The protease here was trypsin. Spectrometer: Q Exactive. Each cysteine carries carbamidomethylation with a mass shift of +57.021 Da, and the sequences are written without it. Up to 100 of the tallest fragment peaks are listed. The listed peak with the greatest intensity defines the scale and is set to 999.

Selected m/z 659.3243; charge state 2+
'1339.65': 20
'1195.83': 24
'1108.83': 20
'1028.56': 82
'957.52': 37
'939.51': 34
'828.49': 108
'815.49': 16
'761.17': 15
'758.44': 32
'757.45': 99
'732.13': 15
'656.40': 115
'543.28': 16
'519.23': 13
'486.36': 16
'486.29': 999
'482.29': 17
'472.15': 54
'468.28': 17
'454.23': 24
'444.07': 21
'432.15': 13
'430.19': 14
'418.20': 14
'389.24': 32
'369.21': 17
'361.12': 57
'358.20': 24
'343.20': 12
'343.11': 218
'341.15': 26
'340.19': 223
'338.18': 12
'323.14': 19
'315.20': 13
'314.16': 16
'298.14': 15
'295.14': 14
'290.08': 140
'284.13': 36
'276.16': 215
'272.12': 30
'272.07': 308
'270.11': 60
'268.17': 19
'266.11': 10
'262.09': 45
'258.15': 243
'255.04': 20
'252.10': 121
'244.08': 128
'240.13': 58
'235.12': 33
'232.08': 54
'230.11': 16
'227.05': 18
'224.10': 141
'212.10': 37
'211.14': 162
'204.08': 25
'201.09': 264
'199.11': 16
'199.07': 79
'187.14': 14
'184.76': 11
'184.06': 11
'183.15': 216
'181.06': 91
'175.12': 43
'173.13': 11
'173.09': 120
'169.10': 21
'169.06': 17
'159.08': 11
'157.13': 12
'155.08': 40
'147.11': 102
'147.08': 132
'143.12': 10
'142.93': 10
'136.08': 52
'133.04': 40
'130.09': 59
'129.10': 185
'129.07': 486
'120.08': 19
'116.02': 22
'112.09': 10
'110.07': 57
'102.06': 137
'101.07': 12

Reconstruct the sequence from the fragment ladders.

The 2+ precursor at m/z 659.3243 corresponds to a neutral mass of 1316.634 Da.

The y-ion series, read from the C-terminus, with a start of 19.018 (water plus a proton):
y1 147.11: +128.09 = K
y2 276.16: +129.05 = E
y3 389.24: +113.08 = L/I
y4 486.29: +97.05 = P
y6 656.40: +170.11 = perhaps A + V, or G + L/I (order unknown)
y7 757.45: +101.05 = T
y8 828.49: +71.04 = A
y9 957.52: +129.03 = E
y10 1028.56: +71.04 = A
End of the y ladder to MH+: 289.08 = perhaps C(+57.02) + E (order unknown)

In the b series, reading runs from the N-terminus and begins at a proton (1.007):
b2 290.08: +289.07 = perhaps C(+57.02) + E (order unknown)
b3 361.12: +71.04 = A

These steps get as far as {289.07}AEAT{170.11}PLEK, leaving the gaps open. L stands for leucine or isoleucine, which have the same mass.

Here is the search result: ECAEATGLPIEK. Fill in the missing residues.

- EC[Carbamidomethyl]: calculated 289.073, observed 289.07
- GL: calculated 170.106, observed 170.11
The peptide's calculated mass is 1316.628 Da.

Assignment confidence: secure
Annotated peaks: 102.06 [a1], 129.10 [y1-H2O], 130.09 [y1-NH3], 133.04 [C(cam) immonium], 147.11 [y1], 155.08 [AT-H2O internal], 159.08 [TG internal], 173.09 [AT internal], 183.15 [LP-CO internal], 201.09 [AE internal], 204.08 [CA-CO internal], 211.14 [LP internal], 212.10 [ATG-H2O internal], 230.11 [ATG internal], 232.08 [CA internal], 258.15 [y2-H2O], 262.09 [a2], 268.17 [GLP internal], 272.07 [b2-H2O], 272.12 [AEA internal], 276.16 [y2], 290.08 [b2], 340.19 [PIE internal], 343.11 [b3-H2O], 343.20 [ATGL internal], 361.12 [b3], 369.21 [TGLP internal], 389.24 [y3], 468.28 [y4-H2O], 472.15 [b4-H2O], 486.29 [y4], 656.40 [y6], 757.45 [y7], 828.49 [y8], 957.52 [y9], 1028.56 [y10]